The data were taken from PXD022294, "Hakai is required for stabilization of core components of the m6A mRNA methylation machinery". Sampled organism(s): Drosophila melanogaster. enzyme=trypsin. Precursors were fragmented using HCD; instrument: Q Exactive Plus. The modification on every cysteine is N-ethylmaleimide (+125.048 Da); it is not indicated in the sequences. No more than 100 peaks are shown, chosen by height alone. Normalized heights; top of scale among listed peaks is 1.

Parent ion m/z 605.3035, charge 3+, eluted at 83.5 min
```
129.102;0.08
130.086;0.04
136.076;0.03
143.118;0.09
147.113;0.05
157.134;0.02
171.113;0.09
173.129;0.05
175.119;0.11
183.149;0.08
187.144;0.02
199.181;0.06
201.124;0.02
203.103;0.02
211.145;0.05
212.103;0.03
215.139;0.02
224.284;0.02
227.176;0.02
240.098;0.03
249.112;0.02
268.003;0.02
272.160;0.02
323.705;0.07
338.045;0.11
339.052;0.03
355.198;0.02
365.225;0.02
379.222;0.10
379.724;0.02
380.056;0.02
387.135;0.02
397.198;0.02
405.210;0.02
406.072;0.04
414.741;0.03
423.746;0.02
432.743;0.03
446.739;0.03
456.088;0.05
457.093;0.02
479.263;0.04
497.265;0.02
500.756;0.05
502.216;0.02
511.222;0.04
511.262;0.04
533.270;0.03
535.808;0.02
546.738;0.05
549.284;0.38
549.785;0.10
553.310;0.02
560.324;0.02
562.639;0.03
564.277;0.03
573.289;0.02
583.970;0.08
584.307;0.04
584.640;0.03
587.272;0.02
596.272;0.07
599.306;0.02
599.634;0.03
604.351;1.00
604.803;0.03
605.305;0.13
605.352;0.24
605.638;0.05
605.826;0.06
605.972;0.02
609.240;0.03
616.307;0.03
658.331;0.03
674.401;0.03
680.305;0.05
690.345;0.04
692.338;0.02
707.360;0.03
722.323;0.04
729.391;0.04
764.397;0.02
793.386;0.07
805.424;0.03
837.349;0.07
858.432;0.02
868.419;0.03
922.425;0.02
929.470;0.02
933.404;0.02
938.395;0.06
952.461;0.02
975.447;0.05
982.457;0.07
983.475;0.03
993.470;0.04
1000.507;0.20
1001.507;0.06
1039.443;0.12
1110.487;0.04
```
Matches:
#1 RKEFIM[Oxidation]AELM[Oxidation]QTER (very likely, 90%)
Modified residues: oxidation on M6 and oxidation on M10 | Explained intensity: 17% | Bonds covered: 8 of 13 | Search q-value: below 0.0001 | Observed mass: 1812.889 Da | Stretches of unproven order: R1-I5, T12-E13
Matched peaks: 175.119: y1, 405.210: y3, 533.270: y4, 680.305: y5, 793.386: y6, 397.198: y6²⁺, 922.425: y7, 993.470: y8, 674.401: b5, 446.739: b7²⁺, 511.262: b8²⁺, 616.307: y5-CH4SO, 729.391: y6-CH4SO, 858.432: y7-CH4SO, 929.470: y8-CH4SO, 583.970: p-CH4SO³⁺, 599.306: p-H2O³⁺, 599.634: p-NH3³⁺, 605.305: p³⁺, 584.307: p-CH4SO³⁺ M+1, 584.640: p-CH4SO³⁺ M+2, 605.638: p³⁺ M+1, 605.972: p³⁺ M+2
Likely interfering peptide: VATTDLCSM[Oxidation]K (2+), giving 147.113: y1, 171.113: b2, 272.160: b3, 609.240: y4, 722.323: y5, 837.349: y6, 938.395: y7, 1039.443: y8, 1110.487: y9